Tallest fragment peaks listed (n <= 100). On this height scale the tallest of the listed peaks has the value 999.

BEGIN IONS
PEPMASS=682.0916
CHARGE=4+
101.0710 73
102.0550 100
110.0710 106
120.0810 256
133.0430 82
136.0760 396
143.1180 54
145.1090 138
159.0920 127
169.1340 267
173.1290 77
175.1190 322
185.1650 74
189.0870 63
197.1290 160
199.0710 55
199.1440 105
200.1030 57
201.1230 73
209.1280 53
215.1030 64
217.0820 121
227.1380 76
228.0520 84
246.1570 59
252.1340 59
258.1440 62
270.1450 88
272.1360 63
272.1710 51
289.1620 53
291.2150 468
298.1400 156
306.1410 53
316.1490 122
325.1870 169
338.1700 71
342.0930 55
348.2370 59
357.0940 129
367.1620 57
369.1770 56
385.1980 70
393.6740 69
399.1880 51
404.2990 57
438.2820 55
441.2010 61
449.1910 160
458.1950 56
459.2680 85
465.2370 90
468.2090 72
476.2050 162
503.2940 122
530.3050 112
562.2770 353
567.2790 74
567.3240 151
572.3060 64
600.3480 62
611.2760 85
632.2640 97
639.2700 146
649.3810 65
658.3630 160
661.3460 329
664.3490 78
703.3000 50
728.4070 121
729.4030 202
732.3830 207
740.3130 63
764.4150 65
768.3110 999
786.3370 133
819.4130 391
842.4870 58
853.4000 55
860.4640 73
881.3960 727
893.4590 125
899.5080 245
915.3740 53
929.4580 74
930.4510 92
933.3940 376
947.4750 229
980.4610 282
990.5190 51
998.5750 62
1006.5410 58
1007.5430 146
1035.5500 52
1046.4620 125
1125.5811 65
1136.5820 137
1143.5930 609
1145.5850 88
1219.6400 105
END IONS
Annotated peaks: y(1) +R at 175.1190; y(2) +N at 289.1620; y(3) +C[Carbamidomethyl] at 449.1910; y(4) +L at 562.2770; y(5) +V at 661.3460; y(6) +A at 732.3830; y(7) +S at 819.4130; y(8) +Q at 947.4750; y(10) +PV at 1143.5930; y(10)++ at 572.3060; y(20)++ at 1125.5811; b(3) +[iTRAQ4plex]-GNC[Carbamidomethyl] at 476.2050; b(4) +Y at 639.2700; b(5) +E at 768.3110; b(6) +L at 881.3960; b(7) +V at 980.4610; y(2)-NH3 at 272.1360; y(8)-H2O at 929.4580; y(8)-NH3 at 930.4510; y(8)-H2O++ at 465.2370; b(3)-H2O at 458.1950; a(4) at 611.2760; a(5) at 740.3130; a(6) at 853.4000; internal VP-CO at 169.1340; internal TV-CO at 173.1290; internal ST at 189.0870; internal VP at 197.1290; internal DT-H2O at 199.0710; internal TV at 201.1230; internal VD at 215.1030; internal DT at 217.0820; internal SAV at 258.1440; internal TVD-H2O at 298.1400; internal TVD at 316.1490; internal PVQ at 325.1870; Q immonium at 101.0710; E immonium at 102.0550; C(cam) immonium at 133.0430; Y immonium at 136.0760; tag ion at 145.1090
First choice: [iTRAQ4plex]-GNC[Carbamidomethyl]YELVSTVDTVPVQSAVLC[Carbamidomethyl]NR
Match confidence: 99%
Mods: an iTRAQ 4-plex tag on the N-terminus, carbamidomethylation on C3 and carbamidomethylation on C21; Calculated mass: 2724.3333 Da; Error: +1.5 ppm; Intensity explained: 57%; Bond coverage: 14 of 22; Residues whose order the peaks leave open: G1-C3, S8-V13, P14-V15

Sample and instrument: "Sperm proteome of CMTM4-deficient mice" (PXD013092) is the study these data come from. Sample origin: Mus musculus. Peptides were produced with trypsin as the protease. These spectra were measured on Q Exactive.